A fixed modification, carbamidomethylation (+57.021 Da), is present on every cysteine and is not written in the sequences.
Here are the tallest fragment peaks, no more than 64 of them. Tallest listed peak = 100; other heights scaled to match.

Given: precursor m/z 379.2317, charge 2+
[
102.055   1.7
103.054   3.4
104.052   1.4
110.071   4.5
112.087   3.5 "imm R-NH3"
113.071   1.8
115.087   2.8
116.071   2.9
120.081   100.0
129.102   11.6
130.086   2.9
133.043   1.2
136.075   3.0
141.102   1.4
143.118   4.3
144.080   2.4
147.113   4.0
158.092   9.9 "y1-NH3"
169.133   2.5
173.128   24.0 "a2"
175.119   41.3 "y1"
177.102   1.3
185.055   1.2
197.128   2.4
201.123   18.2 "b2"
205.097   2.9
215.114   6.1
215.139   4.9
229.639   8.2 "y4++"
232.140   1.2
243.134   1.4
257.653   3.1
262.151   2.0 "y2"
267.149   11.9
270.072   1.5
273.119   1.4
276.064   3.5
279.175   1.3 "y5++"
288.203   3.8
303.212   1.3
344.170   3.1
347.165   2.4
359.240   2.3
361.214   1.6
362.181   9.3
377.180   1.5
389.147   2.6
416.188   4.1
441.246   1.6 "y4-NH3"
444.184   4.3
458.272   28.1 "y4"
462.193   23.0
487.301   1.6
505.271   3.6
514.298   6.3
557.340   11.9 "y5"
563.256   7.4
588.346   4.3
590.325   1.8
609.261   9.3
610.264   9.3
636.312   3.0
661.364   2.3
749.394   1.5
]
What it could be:
1) SIVPVSR: 0.98
Formula: C33H60N10O10
Explained intensity: 33%
Cleavages seen: 4 of 6
Organism: Mus musculus
Measured neutral mass: 756.449 Da
Residues whose order the peaks leave open: S1-I2, P4-V5
Likely also present: ICDLMSDRK/3 at m/z 379.85, with y1 147.113, y2 303.212, b3 389.147, y4 505.271, y5 636.312, y6 749.394

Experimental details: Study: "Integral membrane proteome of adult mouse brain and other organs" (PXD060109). The sample material stems from Mus musculus. Conditions of this sample: genotype: wild type; material: forebrain; extract: integral membrane fraction (carbonate-extracted); time: adult. The sample was digested using trypsin.